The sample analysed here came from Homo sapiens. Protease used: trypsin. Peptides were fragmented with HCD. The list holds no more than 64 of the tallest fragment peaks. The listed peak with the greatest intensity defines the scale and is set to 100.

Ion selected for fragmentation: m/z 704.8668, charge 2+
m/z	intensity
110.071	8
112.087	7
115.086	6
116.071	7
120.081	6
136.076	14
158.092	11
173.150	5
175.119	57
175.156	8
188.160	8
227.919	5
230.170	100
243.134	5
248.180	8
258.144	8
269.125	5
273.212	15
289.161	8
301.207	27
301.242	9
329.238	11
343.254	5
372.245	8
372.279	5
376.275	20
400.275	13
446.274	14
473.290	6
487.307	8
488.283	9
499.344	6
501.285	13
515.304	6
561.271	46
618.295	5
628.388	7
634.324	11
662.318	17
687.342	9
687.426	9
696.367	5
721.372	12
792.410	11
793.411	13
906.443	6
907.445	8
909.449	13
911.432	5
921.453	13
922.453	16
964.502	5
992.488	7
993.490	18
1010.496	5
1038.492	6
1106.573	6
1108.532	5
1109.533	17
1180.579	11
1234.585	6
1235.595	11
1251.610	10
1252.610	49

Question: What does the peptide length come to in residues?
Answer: It contains 11 residues.

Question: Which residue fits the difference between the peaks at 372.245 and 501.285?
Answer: The two peaks differ by 129.040; this matches glutamate (E), residue mass 129.043.

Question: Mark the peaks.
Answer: y1 +R = 175.119 | y4 +ALE = 488.283 | y10 = 1108.532 | b1 +(tmt)-A = 301.207 | b2 +A = 372.245 | b3 +E = 501.285 | b5 +YG = 721.372 | b6 +A = 792.410 | b7 +E = 921.453 | b8 +A = 992.488 | y1-NH3 = 158.092 | a1 = 273.212 | a3 = 473.290 | Imm-R-NH3 = 112.087 | Imm-Y = 136.076 | intact tag = 230.170

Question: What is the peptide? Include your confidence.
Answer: (tmt)-AAEYGAEALER
Estimated probability: 0.99

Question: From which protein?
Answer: Hemoglobin subunit alpha (HBA, P01966, Bos taurus), residues 22 to 32.

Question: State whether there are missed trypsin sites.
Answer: None.

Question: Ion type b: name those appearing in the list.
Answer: b1, b2, b3, b5, b6, b7 and b8.